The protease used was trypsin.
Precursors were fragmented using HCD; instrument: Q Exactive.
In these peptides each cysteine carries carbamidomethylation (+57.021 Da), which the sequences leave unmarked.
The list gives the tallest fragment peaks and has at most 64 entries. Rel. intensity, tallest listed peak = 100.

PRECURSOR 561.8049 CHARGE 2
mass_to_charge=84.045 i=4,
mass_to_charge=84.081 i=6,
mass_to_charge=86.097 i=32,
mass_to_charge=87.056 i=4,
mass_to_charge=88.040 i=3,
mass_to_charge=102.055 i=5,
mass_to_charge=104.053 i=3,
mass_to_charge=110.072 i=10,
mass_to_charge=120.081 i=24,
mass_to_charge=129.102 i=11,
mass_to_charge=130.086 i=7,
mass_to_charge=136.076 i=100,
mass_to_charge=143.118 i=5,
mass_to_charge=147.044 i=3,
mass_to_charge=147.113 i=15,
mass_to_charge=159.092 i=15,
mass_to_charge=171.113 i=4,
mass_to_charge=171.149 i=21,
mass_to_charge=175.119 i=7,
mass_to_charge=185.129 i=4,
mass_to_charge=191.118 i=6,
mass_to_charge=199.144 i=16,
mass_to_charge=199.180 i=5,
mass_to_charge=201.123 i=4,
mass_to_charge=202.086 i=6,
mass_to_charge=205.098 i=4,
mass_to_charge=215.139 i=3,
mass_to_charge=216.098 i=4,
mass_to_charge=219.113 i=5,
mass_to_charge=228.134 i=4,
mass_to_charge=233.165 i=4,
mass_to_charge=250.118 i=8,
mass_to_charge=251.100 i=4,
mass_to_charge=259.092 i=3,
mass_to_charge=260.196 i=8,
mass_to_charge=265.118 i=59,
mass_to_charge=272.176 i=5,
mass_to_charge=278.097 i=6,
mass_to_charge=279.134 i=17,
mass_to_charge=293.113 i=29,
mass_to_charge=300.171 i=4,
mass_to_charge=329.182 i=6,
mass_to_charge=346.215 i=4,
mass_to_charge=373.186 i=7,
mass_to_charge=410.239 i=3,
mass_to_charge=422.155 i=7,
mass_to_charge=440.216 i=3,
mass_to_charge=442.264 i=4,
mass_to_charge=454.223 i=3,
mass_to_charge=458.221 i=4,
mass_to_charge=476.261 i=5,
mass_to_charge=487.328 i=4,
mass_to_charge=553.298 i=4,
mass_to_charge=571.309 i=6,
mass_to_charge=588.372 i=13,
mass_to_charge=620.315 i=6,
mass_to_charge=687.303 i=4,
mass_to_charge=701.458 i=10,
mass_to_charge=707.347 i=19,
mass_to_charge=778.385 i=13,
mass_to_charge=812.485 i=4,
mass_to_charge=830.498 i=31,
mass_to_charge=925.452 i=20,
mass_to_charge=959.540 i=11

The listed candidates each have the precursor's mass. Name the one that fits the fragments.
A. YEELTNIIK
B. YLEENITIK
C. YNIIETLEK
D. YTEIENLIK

YEELTNIIK (A). Match counts for b and y ions: 9 for A, 4 for B, 2 for C and 5 for D.

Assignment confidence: 99%
Interpreted peaks: 136.08 Imm-Y, 265.12 a2, 86.10 Imm-L/I, 830.50 y7, 293.11 b2, 147.11 y1, 588.37 y5, 959.54 y8, 129.10 y1-H2O, 701.46 y6, 260.20 y2, 130.09 y1-NH3, 422.16 b3, 329.18 internal LTN, 84.08 Imm-K-NH3, 102.06 Imm-E, 442.26 internal LTNI, 812.49 y7-H2O, 487.33 y4, 458.22 internal ELTN, 553.30 precursor-NH3++, 87.06 Imm-N, 228.13 internal NI, 216.10 internal TN, 84.05 Imm-E-H2O, 215.14 internal LT, 259.09 internal EE